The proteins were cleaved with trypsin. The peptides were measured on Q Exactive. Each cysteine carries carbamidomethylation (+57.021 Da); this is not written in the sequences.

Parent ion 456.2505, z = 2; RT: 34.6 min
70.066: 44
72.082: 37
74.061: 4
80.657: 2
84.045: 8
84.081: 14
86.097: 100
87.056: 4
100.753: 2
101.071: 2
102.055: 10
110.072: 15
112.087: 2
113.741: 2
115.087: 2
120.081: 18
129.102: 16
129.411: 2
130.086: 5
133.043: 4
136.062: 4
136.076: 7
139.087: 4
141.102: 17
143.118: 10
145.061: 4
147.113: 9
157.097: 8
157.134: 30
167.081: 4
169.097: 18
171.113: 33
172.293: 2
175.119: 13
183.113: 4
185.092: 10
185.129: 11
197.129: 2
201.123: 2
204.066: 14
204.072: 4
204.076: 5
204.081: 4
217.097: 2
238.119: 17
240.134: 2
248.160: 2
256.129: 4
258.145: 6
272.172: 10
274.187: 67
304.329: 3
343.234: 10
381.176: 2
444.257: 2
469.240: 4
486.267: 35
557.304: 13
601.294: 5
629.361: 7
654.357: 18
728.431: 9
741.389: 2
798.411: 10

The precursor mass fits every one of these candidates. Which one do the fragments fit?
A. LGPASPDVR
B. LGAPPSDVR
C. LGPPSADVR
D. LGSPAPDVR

Chosen: D (LGSPAPDVR).

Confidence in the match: secure, 99%
Matched peaks:
* 70.066 = imm. P
* 72.082 = imm. V
* 86.097 = imm. L/I
* 112.087 = imm. R-NH3
* 141.102 = internal-PA-CO
* 143.118 = a2+
* 145.061 = internal-GS
* 157.097 = internal-SP-CO
* 167.081 = internal-SP-H2O
* 169.097 = internal-PA
* 171.113 = b2+
* 175.119 = y1+
* 185.092 = internal-SP
* 238.119 = internal-SPA-H2O
* 240.134 = b3-H2O+
* 256.129 = internal-SPA
* 258.145 = b3+
* 274.187 = y2+
* 381.176 = internal-PAPD
* 469.240 = y4-NH3+
* 486.267 = y4+
* 557.304 = y5+
* 654.357 = y6+
* 741.389 = y7+
* 798.411 = y8+